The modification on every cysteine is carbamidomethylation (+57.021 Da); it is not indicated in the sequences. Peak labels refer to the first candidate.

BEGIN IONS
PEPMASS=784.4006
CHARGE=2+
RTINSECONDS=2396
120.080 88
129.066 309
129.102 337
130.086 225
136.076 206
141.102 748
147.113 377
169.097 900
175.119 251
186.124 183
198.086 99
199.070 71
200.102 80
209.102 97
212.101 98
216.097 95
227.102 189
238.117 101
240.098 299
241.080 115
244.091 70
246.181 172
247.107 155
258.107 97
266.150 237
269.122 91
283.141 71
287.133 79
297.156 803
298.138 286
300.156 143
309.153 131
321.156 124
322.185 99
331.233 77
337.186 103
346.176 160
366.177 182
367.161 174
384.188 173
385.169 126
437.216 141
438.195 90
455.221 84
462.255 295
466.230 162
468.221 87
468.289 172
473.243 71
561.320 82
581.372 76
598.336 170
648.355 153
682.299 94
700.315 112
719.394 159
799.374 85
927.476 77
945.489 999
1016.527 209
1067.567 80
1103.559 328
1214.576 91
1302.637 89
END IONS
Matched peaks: y9 at 945.49 | b2 at 169.10 | PAQ internal at 297.16 | a2 at 141.10 | y1 at 147.11 | y1-H2O at 129.10 | y11 at 1103.56 | y4 at 462.26 | APE internal at 298.14 | b3 at 266.15 | y1-NH3 at 130.09 | y10 at 1016.53 | PE internal at 227.10 | PAQS internal at 384.19 | y2 at 246.18 | y7 at 719.39 | y6 at 648.36 | SAPE internal at 385.17 | b4 at 337.19 | QS-H2O internal at 198.09 | QS internal at 216.10 | AQS-H2O internal at 269.12 | PAQSA internal at 455.22 | y5 at 561.32 | AQ internal at 200.10 | AQS internal at 287.13 | y9-H2O at 927.48 | y9++ at 473.24
Putative peptide: (+26)-AAPAQSAPEASVSEVK (prob. 90%)
PTMs: an acetaldehyde adduct on the N-terminus
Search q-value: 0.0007
Protein match: Chemotaxis protein CheA (cheA, F7IW68)
Position in protein: 287-302
Protein's organism: Treponema denticola
Observed mass: 1566.787 Da
Residues whose order the peaks leave open: A1-A2, P8-E9, S13-E14

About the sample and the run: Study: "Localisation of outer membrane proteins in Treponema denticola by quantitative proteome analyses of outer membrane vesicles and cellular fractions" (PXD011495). The sample is from Treponema denticola ATCC 35405. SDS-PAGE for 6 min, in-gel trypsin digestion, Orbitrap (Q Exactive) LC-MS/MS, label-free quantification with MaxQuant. The sample: strain: ATCC 35405. Digest: trypsin. Acquired on Q Exactive.